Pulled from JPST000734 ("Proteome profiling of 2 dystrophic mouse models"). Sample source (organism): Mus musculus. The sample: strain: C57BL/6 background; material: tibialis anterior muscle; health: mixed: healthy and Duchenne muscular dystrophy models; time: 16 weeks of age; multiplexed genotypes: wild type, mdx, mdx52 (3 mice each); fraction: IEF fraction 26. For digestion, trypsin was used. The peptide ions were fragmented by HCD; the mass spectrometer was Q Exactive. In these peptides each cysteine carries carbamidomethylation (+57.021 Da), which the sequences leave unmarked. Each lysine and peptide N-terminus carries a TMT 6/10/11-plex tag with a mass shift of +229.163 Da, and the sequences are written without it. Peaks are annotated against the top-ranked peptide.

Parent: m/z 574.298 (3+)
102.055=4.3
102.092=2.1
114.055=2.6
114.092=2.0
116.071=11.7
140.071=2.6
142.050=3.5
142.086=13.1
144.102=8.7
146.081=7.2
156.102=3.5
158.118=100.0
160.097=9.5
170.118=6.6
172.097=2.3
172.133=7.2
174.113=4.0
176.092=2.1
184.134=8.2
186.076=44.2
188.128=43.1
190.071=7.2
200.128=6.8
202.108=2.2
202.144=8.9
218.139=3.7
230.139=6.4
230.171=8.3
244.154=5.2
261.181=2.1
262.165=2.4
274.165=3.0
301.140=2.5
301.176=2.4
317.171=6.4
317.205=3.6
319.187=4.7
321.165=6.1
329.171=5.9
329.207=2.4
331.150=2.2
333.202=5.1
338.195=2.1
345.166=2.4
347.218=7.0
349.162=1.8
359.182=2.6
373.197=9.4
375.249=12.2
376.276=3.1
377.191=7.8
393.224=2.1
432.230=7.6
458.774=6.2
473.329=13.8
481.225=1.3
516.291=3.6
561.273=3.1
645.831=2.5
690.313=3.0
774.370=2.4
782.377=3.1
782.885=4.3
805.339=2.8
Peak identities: y1 at 376.276, y2 at 473.329, y6++ at 458.774, y7++ at 516.291, b1 at 317.205, b2 at 432.230, b3 at 561.273, b4 at 690.313, b5 at 805.339, b6++ at 481.225, imm(E) at 102.055, intact tag at 230.171
Peptide matches:
1. SDEEDRASEPK, 0.90
Modified residues: only the fixed ones; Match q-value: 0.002; Taxon: Mus musculus; Order taken from the database: A7-E9